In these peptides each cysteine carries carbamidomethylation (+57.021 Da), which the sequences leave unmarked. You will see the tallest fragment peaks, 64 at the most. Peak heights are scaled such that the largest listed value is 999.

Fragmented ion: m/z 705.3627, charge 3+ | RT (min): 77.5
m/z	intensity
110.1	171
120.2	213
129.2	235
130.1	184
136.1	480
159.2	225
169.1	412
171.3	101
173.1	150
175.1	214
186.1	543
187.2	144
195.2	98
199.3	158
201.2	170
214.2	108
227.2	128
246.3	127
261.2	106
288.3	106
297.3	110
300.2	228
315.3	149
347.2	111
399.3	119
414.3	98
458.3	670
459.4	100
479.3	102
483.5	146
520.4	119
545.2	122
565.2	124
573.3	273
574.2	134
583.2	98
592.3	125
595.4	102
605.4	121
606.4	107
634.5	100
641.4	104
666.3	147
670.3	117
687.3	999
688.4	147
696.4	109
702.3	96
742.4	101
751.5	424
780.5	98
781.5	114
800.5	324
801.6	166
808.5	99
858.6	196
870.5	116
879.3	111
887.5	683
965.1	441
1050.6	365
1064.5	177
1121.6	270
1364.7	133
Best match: GQNVTIHGWAYSINDGLLR, near certain, 99%
Modifications: none
Formula: C94H144N28O28
Explained intensity: 68%
Order not fixed by the main ion series: G1-Q2, T5-I6, G8-W9
Marked peaks:
- imm(H), 110.1
- imm(Y), 136.1
- imm(W), 159.2
- b2-NH3, 169.1
- y1, 175.1
- b2, 186.1
- y3++, 201.2
- y2, 288.3
- b3, 300.2
- b4, 399.3
- y4, 458.3
- y4 isotope, 459.4
- y5, 573.3
- y5 isotope, 574.2
- b6-H2O, 595.4
- b11-H2O++, 605.4
- y6-NH3, 670.3
- y6, 687.3
- y6 isotope, 688.4
- y13-H2O++, 742.4
- y13++, 751.5
- y7, 800.5
- y7 isotope, 801.6
- y15++, 858.6
- y8-NH3, 870.5
- y8, 887.5
- y17++, 965.1
- y9, 1050.6
- b10, 1064.5
- y10, 1121.6
- y12, 1364.7

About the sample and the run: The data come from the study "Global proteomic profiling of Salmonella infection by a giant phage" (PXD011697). Sample conditions: organism: Salmonella enterica serovar Typhimurium; material: cells; medium: M9CA medium with glucose. Protease for the digest: trypsin. MS used: Orbitrap Fusion Lumos. Fragment m/z values are accurate only to about 0.5.